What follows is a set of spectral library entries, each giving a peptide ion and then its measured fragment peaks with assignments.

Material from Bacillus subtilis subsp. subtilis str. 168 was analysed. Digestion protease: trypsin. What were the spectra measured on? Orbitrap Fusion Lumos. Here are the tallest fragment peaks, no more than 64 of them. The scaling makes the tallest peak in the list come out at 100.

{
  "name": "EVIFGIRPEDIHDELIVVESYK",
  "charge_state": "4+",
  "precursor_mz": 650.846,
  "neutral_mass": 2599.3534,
  "mz": [429.089, 705.039, 753.727, 355.070, 704.704, 791.422, 178.281, 359.028, 646.594, 324.192, 594.069, 201.123, 221.084, 772.956, 722.888, 646.344, 724.388, 873.948, 239.095, 625.319, 229.118, 648.336, 711.855, 295.103, 471.261, 183.113, 930.491, 341.018, 815.404, 593.818, 873.448, 489.056, 1194.626, 296.197, 397.208, 526.251, 928.490, 817.406, 768.394, 281.051, 937.535, 668.339, 299.062, 233.165, 211.108, 715.099, 785.752, 638.323, 893.447, 447.100, 837.472, 225.043, 686.366, 980.027, 822.488, 528.283, 565.798, 874.971, 313.163, 694.859, 641.816, 685.698, 817.935, 1864.058],
  "h": [100, 52, 47, 37, 37, 24, 21, 19, 19, 14, 13, 12, 11, 10, 10, 9, 9, 9, 8, 8, 8, 8, 6, 6, 6, 6, 6, 6, 5, 5, 5, 5, 5, 5, 4, 4, 4, 4, 3, 3, 3, 3, 3, 3, 3, 3, 3, 3, 3, 3, 3, 3, 2, 2, 2, 2, 2, 2, 2, 2, 2, 2, 2, 2],
  "label": ["", "y18^3+ 13C", "y19^3+", "", "y18^3+", "y20^3+", "", "", "precursor-NH3^4+", "b3-H2O", "y20^4+ 13C", "a2", "", "", "y12^2+", "precursor-H2O^4+", "y6", "b15-H2O^2+ 13C", "", "y5", "b2", "", "", "", "b4-H2O", "", "", "", "", "y20^4+", "b15-H2O^2+", "", "y10", "", "y3", "y4", "", "", "", "", "", "", "", "", "b2-H2O", "", "", "", "y15^2+", "", "y7", "", "", "", "", "b5-H2O", "", "", "y5^2+", "", "", "y17^3+", "", ""]
}
Match probability: 0.99